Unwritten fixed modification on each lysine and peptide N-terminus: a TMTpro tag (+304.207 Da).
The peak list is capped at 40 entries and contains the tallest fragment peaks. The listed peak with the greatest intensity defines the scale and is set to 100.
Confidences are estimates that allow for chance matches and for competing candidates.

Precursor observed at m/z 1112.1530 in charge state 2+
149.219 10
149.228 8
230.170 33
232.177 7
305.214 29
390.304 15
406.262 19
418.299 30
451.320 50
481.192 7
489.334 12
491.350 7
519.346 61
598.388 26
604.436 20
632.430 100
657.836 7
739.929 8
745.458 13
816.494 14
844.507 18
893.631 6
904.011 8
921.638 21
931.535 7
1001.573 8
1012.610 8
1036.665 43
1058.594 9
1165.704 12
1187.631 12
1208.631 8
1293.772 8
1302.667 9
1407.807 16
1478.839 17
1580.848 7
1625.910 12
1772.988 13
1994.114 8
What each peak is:
305.214	intact tag
390.304	a1
418.299	b1
451.320	y1
489.334	b2
598.388	y2
739.929	b9^2
745.458	y3
816.494	y4
921.638	b3
1001.573	y6
1036.665	b4
1058.594	y7
1165.704	b5
1187.631	y8
1293.772	b7
1302.667	y9
1407.807	b8
1478.839	b9
1625.910	b10
1772.988	b11
Proposed peptide: IAKDEGANAFFK
P(correct): 99%
Modified residues: only the fixed ones
Elemental formula: C84[13C]21H166N18[15N]6O27
Calculated monoisotopic mass: 2222.2881 Da
Explained intensity: 52%
Cleavages seen: 11 of 11
From protein: ADP/ATP translocase 1 (Slc25a4, P48962)
Protein positions: 261-272
Taxon: Mus musculus
Neutral mass: 2222.291 Da

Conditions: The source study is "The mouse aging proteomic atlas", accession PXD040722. Sample origin: Mus musculus. Cleaved with trypsin. Mass spectrometer used: Orbitrap Fusion Lumos.